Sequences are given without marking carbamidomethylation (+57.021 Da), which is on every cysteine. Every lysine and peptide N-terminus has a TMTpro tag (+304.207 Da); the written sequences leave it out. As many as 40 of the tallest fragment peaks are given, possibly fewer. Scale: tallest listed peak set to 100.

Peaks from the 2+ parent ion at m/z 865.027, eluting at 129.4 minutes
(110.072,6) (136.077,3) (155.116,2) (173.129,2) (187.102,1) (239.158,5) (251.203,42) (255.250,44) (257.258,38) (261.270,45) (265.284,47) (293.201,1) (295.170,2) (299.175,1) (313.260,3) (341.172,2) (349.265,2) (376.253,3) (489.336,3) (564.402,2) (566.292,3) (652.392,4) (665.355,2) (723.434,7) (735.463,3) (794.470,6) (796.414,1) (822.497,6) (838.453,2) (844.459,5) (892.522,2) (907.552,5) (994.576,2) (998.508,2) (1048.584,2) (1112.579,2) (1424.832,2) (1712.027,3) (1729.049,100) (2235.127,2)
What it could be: {"AIYAALSGNLK": "90%"}
Mods: only the fixed ones | Calculated monoisotopic mass: 1728.0431 Da | Bonds covered: 8 of 10 | Source protein: Nuclear pore complex protein (Nup107, G3GY25) | Location: 432-442 | Stretches of unproven order: G8-N9, L10-K11
Peaks accounted for: 564.402 y2 | 735.463 y4 | 822.497 y5 | 376.253 b1 | 489.336 b2 | 652.392 b3 | 723.434 b4 | 794.470 b5 | 907.552 b6 | 994.576 b7 | 1729.049 p | 136.077 imm. Y

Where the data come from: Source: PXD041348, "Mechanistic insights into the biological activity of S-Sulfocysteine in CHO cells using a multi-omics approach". The sample material stems from Cricetulus griseus. Sample conditions: run type: fraction series; strain: CHO-K1 GS; material: cells; extract: tryptic peptides, high pH reversed-phase fraction; fraction: fraction 4. The digest was prepared with trypsin. Instrument of acquisition: timsTOF Pro.